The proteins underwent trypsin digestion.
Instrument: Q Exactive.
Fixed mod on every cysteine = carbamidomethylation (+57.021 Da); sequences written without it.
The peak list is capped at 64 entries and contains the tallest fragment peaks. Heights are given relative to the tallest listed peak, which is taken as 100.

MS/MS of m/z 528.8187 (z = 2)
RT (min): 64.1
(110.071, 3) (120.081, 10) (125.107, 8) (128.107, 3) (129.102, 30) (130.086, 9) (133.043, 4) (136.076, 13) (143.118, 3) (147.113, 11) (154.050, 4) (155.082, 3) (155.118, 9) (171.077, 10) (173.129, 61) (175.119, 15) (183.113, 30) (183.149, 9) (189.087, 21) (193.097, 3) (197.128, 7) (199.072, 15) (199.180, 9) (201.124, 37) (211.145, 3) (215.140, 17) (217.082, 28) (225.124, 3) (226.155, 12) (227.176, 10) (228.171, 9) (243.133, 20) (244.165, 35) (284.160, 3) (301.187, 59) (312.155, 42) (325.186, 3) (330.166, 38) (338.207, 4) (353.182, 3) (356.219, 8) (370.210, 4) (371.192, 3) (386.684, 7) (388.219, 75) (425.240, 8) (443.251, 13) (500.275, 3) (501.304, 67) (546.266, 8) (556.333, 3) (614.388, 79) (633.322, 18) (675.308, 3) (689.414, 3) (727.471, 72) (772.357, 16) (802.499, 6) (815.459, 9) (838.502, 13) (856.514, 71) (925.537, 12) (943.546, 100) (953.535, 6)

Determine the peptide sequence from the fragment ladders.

The precursor ion (m/z 528.8187, charge 2+) has a neutral mass of 1055.623 Da.

Starting from water plus a proton (19.018), the y series reads from the C-terminus:
y1 147.113: +128.095 = K
y2 244.165: +97.052 = P
y3 301.187: +57.022 = G
y4 388.219: +87.032 = S
y5 501.304: +113.085 = L/I
y6 614.388: +113.084 = L/I
y7 727.471: +113.083 = L/I
y8 856.514: +129.043 = E
y9 943.546: +87.032 = S
MH+ - last y ion: 113.08 = L/I

Series: b; read from: N-terminus; start: a proton (1.007):
b2 201.124: +200.117 = a gap that could be L/I + S, or T + V
b3 330.166: +129.042 = E
b4 443.251: +113.085 = L/I
b5 556.333: +113.082 = L/I

The matching peptide is LSELLLSGPK; 1055.623 Da is its calculated mass. Caveat: nothing in these steps tells L from I.

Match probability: 0.99
Fragment matches:
147.113  y_1 +K
244.165  y_2 +P
301.187  y_3 +G
388.219  y_4 +S
501.304  y_5 +L
614.388  y_6 +L
727.471  y_7 +L
856.514  y_8 +E
943.546  y_9 +S
201.124  b_2 +LS
330.166  b_3 +E
443.251  b_4 +L
556.333  b_5 +L
129.102  y_1-H2O
130.086  y_1-NH3
226.155  y_2-H2O
284.160  y_3-NH3
370.210  y_4-H2O
371.192  y_4-NH3
838.502  y_8-H2O
925.537  y_9-H2O
183.113  b_2-H2O
312.155  b_3-H2O
425.240  b_4-H2O
173.129  a_2
155.082  int GP
189.087  int SE-CO
199.072  int SE-H2O
199.180  int LL-CO
215.140  int EL-CO
217.082  int SE
225.124  int EL-H2O
227.176  int LL
243.133  int EL
338.207  int ELL-H2O
356.219  int ELL